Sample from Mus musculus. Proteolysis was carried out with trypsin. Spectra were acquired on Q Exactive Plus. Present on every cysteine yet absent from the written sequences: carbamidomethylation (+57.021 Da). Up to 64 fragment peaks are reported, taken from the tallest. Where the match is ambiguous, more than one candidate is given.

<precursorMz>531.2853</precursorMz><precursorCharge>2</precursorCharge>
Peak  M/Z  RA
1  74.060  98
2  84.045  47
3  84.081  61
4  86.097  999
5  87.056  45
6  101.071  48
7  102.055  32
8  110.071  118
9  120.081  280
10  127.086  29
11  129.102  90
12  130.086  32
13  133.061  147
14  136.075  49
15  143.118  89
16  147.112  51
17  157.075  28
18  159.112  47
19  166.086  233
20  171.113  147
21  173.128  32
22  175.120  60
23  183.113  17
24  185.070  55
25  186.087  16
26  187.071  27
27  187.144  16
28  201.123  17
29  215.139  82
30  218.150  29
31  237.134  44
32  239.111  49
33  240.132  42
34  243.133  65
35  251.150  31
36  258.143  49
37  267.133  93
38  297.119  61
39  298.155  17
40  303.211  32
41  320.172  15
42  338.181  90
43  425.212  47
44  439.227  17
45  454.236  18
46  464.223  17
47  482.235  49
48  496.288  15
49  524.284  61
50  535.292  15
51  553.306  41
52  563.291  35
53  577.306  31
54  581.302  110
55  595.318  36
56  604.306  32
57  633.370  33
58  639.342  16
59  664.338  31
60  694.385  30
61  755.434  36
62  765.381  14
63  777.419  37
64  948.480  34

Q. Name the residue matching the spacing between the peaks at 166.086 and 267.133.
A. That is a gap of 101.047, so it matches threonine (T) (residue mass 101.048).

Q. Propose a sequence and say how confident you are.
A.
- LGSVTHVTTF, 0.99

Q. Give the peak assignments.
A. 166.086 y1 +F | 267.133 y2 +T | 604.306 y5 +HVT | 948.480 y9 | 171.113 b2 +LG | 258.143 b3 +S | 595.318 b6 +VTH | 694.385 b7 +V | 240.132 b3-H2O | 577.306 b6-H2O | 777.419 b8-H2O | 143.118 a2 | 173.128 int(VT-CO) | 183.113 int(VT-H2O) | 201.123 int(VT) | 237.134 int(HV) | 239.111 int(TH) | 320.172 int(VTH-H2O) | 338.181 int(VTH) | 425.212 int(SVTH) | 439.227 int(THVT) | 74.060 immonium T | 86.097 immonium L/I | 110.071 immonium H | 120.081 immonium F

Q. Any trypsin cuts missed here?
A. None.

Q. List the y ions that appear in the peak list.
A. y1, y2, y5 and y9.

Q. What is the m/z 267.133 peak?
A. You are looking at y2 at m/z 267.133, which corresponds to the last 2 residues (TF), charge 1+.

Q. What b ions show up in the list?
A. b2, b3, b6 and b7.